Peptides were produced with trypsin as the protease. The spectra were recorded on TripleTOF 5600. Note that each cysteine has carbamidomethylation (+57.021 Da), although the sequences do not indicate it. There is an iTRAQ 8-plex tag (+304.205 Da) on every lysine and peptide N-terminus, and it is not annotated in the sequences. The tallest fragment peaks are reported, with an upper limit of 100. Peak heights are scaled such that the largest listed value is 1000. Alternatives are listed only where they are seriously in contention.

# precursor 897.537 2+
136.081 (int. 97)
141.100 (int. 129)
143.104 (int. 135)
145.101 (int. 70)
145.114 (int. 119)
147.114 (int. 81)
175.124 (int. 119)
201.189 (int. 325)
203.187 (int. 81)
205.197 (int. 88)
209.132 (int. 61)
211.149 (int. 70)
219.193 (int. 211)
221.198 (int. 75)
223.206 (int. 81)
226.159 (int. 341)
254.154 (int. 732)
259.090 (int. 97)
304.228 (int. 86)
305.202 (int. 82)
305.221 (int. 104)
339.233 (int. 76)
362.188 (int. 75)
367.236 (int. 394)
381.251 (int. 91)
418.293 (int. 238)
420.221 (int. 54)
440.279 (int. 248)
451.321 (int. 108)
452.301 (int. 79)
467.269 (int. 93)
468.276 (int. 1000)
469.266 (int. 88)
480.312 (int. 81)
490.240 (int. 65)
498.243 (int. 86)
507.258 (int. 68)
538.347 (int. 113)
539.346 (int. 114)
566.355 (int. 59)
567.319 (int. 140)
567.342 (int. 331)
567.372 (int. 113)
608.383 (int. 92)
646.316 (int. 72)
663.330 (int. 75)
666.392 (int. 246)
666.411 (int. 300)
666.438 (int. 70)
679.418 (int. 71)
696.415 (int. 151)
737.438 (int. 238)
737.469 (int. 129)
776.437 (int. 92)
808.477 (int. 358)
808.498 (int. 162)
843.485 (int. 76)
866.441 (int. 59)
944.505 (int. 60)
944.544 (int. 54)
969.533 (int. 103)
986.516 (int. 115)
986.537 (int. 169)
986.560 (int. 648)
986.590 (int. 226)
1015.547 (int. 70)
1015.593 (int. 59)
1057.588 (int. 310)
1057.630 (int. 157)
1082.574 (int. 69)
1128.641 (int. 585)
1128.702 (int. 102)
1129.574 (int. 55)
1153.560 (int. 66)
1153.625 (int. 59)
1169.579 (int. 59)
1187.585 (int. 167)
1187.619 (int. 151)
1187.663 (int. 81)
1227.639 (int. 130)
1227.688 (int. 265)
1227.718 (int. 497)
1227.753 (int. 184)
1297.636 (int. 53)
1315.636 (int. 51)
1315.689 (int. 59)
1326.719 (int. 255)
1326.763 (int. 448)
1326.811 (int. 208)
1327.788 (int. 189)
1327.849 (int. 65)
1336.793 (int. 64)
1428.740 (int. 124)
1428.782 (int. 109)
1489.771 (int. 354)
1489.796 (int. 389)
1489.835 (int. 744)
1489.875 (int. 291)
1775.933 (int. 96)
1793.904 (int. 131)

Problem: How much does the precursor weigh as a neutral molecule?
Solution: 1793.059 Da = 2 × (m/z − 1.00728).

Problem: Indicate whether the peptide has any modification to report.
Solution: None to report.

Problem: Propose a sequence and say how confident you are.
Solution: YVVAAPIIGVQGFR
Conf.: almost certain

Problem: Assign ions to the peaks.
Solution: 507.26 y4, 776.44 y7, 986.59 y9, 1057.63 y10, 1128.64 y11, 1227.72 y12, 1326.81 y13, 468.28 b1, 567.34 b2, 666.41 b3, 737.44 b4, 808.48 b5, 362.19 y3-17, 490.24 y4-17, 969.53 y9-17, 440.28 a1, 539.35 a2, 381.25 int. PIIG

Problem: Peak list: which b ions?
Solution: b1, b2, b3, b4 and b5.